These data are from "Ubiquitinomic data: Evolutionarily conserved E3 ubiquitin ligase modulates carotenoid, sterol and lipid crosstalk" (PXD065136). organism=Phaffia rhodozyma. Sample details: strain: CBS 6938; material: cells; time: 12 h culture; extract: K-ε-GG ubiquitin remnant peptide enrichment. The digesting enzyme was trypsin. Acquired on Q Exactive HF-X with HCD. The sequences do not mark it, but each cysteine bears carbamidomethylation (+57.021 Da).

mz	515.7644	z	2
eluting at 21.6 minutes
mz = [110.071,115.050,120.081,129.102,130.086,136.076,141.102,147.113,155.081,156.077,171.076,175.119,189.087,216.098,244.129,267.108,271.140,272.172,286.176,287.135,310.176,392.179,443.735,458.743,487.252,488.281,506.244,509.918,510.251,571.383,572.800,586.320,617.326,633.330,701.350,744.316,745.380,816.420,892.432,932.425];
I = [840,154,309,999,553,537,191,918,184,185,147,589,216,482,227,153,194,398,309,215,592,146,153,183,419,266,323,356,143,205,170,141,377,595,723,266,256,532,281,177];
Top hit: SK[+114.0429]DYLYK (prob. 99%)
Mods: a diglycine remnant of ubiquitin on K2 | Calculated mass: 1029.5131 Da | Error: +1.1 ppm | Matched intensity: 33% | Bonds covered: 4 of 6 | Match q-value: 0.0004 | Measured neutral mass: 1029.514 Da | Order not fixed by the main ion series: S1-K2, Y4-L5
Peak labels:
- 129.102: y1-H2O
- 130.086: y1-NH3
- 136.076: imm(Y)
- 147.113: y1
- 310.176: y2
- 392.179: int DYL
- 586.320: y4
- 701.350: y5